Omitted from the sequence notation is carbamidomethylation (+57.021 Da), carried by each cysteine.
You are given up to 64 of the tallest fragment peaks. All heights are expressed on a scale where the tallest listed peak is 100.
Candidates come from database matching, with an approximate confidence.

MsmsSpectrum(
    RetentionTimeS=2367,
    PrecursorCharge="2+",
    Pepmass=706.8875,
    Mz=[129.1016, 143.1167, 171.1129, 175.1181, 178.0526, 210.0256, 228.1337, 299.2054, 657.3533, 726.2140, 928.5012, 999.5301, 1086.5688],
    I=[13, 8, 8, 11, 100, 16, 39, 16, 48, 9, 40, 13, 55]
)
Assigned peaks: 657.3533 y6, 928.5012 y9 +GTL, 999.5301 y10 +A, 1086.5688 y11 +S, 171.1129 b2 +GL, 228.1337 b3 +G, 129.1016 y1-H2O, 143.1167 a2
Matches:
#1 GLGVSAGTLPQVEGK: high
PTMs: none
Elemental formula: C61H105N17O21
Matched intensity: 60%
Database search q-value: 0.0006
Source protein: Fused isobutyryl-CoA mutase (icmF, A0A9R0NUS2)
Residues: 403-417
Neutral mass: 1411.760 Da

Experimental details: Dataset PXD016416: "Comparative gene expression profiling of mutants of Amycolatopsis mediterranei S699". Taxonomy: Amycolatopsis mediterranei S699. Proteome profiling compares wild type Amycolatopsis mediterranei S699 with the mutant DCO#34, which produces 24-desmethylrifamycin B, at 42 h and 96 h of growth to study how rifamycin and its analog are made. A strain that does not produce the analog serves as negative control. The sample: material: cells. The protease used was trypsin. Run on Q Exactive.